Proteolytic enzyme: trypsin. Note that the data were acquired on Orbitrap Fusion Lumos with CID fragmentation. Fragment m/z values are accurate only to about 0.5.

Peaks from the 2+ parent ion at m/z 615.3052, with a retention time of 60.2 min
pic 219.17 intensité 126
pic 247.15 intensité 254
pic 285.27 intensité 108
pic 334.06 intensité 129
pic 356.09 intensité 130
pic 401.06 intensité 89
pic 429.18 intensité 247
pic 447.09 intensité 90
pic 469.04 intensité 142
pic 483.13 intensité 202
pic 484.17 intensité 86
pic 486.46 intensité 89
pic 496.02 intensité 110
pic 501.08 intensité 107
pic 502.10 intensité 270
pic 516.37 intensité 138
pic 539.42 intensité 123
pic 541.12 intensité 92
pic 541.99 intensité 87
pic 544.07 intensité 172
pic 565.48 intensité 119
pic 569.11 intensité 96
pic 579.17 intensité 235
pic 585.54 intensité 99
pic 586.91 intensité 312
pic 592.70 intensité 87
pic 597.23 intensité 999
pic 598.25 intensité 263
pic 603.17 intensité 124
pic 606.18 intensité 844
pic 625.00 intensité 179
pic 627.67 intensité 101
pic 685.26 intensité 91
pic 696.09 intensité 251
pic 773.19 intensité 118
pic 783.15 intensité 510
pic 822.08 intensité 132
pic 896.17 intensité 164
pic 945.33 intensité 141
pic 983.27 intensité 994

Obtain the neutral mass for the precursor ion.
The value is 1228.596 Da, the product of (m/z − 1.00728) and 2.

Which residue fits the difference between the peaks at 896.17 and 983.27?
Observed 87.10, residue mass 87.03, matched to serine (S).

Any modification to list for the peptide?
No.

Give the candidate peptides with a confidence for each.
VFSLSAEDFSK 99%

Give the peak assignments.
983.27 = y9, 606.18 = parent-H2O 2+, 783.15 = y7, 247.15 = b2, 696.09 = y6, 429.18 = b4-H2O, 625.00 = y5, 896.17 = y8, 334.06 = b3, 219.17 = a2, 496.02 = y4, 447.09 = b4

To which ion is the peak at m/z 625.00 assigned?
Peak at m/z 625.00, assigned y5: the last 5 residues (EDFSK), charge 1+.

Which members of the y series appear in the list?
y4, y5, y6, y7, y8 and y9.

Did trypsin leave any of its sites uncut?
No missed cleavages.